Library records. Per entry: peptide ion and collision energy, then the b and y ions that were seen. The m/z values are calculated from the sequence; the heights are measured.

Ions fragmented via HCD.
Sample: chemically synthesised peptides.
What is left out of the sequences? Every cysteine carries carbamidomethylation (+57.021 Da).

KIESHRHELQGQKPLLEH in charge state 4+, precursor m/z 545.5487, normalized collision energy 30
(156.077,100) y1
(242.186,5) b2
(285.119,13) y2
(298.164,1) b5(2+)
(304.674,64) y5(2+)
(368.721,8) y6(2+)
(371.229,4) b3
(376.214,4) b6(2+)
(377.540,1) b9(3+)
(398.203,12) y3
(420.227,3) b10(3+)
(439.234,4) b11(3+)
(444.744,2) b7(2+)
(458.261,1) b4
(461.261,2) y8(2+)
(476.925,2) y12(3+)
(481.920,4) b12(3+)
(509.265,9) b8(2+)
(511.287,8) y4
(524.618,19) b13(3+)
(525.291,7) y9(2+)
(528.958,4) y13(3+)
(556.969,6) b14(3+)
(565.807,11) b9(2+)
(574.645,4) y14(3+)
(581.833,4) y10(2+)
(594.664,6) b15(3+)
(595.320,4) b5
(603.655,14) y15(3+)
(608.340,81) y5
(629.836,14) b10(2+)
(632.359,7) b16(3+)
(646.354,2) y11(2+)
(646.670,71) y16(3+)
(658.347,18) b11(2+)
(675.373,27) b17(3+)
(684.364,70) y17(3+)
(714.883,8) y12(2+)
(722.376,49) b12(2+)
(736.435,5) y6
(751.421,1) b6
(786.424,18) b13(2+)
(891.492,1) b15(2+)
(904.979,1) y15(2+)
(921.515,2) y8
(948.034,1) b16(2+)
(1017.522,1) b8

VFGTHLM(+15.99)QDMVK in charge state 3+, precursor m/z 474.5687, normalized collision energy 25
(147.113,9) y1
(246.181,1) y2
(247.144,6) b2
(465.729,1) b8(2+)
(509.246,16) y8(2+)
(588.281,73) y10(2+)
(661.815,100) y11(2+)
(767.343,11) y6
(880.427,8) y7

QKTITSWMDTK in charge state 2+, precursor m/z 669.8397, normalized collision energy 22
(147.113,10) y1
(248.160,96) y2
(257.161,7) b2
(358.208,5) b3
(363.187,7) y3
(471.293,6) b4
(494.228,6) y4
(605.810,8) y10(2+)
(680.307,8) y5
(767.339,27) y6
(868.387,59) y7
(981.471,37) y8
(1082.519,100) y9
(1091.519,31) b9

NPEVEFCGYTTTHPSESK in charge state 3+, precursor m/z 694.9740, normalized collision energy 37
(147.113,10) y1
(212.103,28) b2
(234.145,25) y2
(341.146,23) b3
(342.669,4) y6(2+)
(363.187,2) y3
(440.214,7) b4
(443.717,2) y8(2+)
(450.219,13) y4
(494.241,2) y9(2+)
(547.272,100) y5
(569.257,11) b5
(604.283,5) y11(2+)
(684.331,24) y6
(757.833,1) y13(2+)
(785.379,15) y7
(822.354,4) y14(2+)
(886.427,22) y8
(987.474,28) y9
(1150.537,7) y10
(1207.559,20) y11
(1367.590,6) y12